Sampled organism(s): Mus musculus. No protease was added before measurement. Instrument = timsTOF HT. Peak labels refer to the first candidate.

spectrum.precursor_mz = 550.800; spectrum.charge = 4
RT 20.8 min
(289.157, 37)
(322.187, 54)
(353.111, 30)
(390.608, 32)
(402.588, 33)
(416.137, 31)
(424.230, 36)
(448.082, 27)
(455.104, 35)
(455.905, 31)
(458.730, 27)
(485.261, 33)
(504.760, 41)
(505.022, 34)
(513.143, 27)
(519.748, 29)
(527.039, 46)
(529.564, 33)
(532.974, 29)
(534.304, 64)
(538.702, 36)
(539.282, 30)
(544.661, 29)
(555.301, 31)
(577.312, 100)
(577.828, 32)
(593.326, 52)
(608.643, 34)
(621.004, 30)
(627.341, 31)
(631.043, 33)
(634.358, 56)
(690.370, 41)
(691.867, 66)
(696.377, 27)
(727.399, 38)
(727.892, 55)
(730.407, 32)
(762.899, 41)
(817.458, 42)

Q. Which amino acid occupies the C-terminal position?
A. K (lysine).

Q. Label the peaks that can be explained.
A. 817.458 (y(7)); 534.304 (y(9)++); 577.828 (y(10)++); 634.358 (y(11)++); 691.867 (y(12)++); 727.399 (y(13)++); 485.261 (y(13)+++); 762.899 (y(14)++); 593.326 (y(17)+++); 696.377 (y(20)+++); 322.187 (b(3)); 577.312 (b(6)); 289.157 (b(6)++); 424.230 (b(13)+++)

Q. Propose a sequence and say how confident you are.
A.
  IAHTPGVAADLSHIETRANVK: 0.99

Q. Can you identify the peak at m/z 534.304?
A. Identity of m/z 534.304: y(9)++ - the last 9 residues (HIETRANVK), charge 2+.